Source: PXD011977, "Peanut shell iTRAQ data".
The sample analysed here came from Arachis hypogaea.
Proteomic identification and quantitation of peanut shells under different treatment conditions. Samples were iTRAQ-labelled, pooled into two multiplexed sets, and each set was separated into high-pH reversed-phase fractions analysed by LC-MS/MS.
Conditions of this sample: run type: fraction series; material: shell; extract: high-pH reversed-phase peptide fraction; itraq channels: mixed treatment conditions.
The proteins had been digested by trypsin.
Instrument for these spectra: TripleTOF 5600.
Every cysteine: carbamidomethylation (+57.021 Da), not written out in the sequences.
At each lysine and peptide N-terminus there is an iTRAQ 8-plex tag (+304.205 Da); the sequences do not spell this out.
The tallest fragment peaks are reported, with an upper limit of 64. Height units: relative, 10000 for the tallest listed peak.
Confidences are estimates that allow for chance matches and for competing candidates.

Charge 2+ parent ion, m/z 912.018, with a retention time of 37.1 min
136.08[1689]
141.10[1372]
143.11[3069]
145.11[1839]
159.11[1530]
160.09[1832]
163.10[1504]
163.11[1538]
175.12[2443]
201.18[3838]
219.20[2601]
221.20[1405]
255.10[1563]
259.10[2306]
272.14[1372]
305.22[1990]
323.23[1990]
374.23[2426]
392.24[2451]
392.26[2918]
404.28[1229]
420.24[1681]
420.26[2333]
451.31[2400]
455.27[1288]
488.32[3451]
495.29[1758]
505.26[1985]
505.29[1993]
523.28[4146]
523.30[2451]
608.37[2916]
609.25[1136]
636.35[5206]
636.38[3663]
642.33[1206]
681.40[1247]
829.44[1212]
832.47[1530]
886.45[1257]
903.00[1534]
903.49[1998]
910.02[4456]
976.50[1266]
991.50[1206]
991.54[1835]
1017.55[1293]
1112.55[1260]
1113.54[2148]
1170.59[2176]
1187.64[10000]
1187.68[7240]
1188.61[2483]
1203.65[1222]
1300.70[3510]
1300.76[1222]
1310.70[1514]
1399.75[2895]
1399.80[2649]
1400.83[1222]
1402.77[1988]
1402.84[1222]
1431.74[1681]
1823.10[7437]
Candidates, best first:
- SMLPVSGINIAFNR - very likely, 90%
Mods: only the fixed ones; Formula: C74[13C]7H135N22[15N]O22S; Bonds covered: 6 of 13; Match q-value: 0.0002; Protein: UDP-arabinopyranose mutase (Ahy_A04g018072, A0A445DCU5); Location: 199-212; Protein's organism: Arachis hypogaea; Stretches of unproven order: P4-V5, S6-N9, I10-N13
Assigned peaks:
y1	175.12
y2-NH3	272.14
b1	392.24
a2	495.29
b2	523.28
a3	608.37
b3	636.38
p-H2O++	903.00
p-NH3++	903.49
y9	991.54
y11	1187.64
b9	1203.65
y12	1300.76